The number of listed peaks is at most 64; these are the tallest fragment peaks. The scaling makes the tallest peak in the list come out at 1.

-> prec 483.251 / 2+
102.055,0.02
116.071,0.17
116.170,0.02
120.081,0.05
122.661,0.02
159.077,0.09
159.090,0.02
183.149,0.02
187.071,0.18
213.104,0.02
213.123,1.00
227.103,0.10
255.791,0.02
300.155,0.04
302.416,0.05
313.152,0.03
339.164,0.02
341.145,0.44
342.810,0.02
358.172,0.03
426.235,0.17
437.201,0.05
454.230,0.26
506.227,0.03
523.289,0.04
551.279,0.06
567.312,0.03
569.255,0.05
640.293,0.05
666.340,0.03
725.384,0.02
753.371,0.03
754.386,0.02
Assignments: 116.07 (y(1)), 213.12 (y(2)), 666.34 (y(6)), 187.07 (b(2)), 300.16 (b(3)), 640.29 (b(6)), 753.37 (b(7)), 551.28 (y(5)-18), 159.08 (a(2)), 725.38 (a(7)), 227.10 (internal PE), 341.15 (internal PEN), 454.23 (internal IPEN), 102.06 (immonium E)
Candidate: DAIPENLPP [near certain]
Modified residues: none
Molecular formula: C43H68N10O15
Theoretical neutral mass: 964.4866 Da
Cleavages seen: 5 of 8
Observed mass: 964.487 Da
Order not shown by the fragments: D1-A2, P4-N6

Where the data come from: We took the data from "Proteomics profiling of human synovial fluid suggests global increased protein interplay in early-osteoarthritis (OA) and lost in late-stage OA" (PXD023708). Derived from Homo sapiens. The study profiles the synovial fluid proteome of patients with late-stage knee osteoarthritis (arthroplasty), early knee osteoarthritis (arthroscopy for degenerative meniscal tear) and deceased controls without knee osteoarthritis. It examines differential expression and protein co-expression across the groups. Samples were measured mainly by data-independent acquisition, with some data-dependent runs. Peptides were generated by digestion with trypsin. MS instrument: Q Exactive HF-X | fragmentation: HCD.